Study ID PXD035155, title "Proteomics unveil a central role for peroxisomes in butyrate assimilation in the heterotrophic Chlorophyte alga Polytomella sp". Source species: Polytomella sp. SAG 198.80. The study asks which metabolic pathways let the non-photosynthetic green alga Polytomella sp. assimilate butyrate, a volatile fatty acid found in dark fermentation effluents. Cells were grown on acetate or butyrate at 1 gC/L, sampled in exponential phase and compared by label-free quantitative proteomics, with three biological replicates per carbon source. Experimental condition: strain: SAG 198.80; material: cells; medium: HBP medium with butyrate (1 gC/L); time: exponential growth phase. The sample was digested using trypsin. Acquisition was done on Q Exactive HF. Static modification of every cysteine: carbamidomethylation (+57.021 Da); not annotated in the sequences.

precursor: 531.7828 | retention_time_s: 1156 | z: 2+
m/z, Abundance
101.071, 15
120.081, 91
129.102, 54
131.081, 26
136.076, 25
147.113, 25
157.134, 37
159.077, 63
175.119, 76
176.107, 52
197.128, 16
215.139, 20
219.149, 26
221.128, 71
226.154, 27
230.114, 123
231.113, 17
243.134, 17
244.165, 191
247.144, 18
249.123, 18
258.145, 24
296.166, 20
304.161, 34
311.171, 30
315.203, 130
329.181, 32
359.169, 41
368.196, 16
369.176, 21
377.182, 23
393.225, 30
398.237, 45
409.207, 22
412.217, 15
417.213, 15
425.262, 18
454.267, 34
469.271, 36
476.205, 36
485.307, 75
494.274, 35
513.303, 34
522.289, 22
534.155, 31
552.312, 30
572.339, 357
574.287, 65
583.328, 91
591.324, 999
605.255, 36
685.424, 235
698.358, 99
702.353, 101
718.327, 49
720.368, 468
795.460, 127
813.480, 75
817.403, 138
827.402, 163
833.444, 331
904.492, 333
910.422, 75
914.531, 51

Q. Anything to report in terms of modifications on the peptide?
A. Negative.

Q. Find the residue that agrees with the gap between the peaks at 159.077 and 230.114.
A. With a residue mass of 71.037, alanine (A) matches the gap of 71.037.

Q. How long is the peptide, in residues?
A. Its length is 10 residues.

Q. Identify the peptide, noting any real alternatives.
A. SAALEPTFAR
Estimated confidence: 99%

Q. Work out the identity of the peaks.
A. 120.081 immonium F | 131.081 a2 | 159.077 b2 | 175.119 y1 | 215.139 internal-LE-CO | 221.128 internal-TF-CO | 230.114 b3 | 231.113 internal-TF-H2O | 243.134 internal-LE | 249.123 internal-TF | 296.166 y5++ | 393.225 y3 | 417.213 internal-PTFA | 494.274 y4 | 591.324 y5 | 702.353 y6-H2O | 720.368 y6 | 817.403 b8 | 833.444 y7 | 904.492 y8

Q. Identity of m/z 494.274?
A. m/z 494.274 is identified as y4, representing the last 4 residues (TFAR), charge 1+.

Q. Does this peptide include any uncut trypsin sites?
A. There are none.

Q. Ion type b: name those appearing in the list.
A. b2, b3 and b8.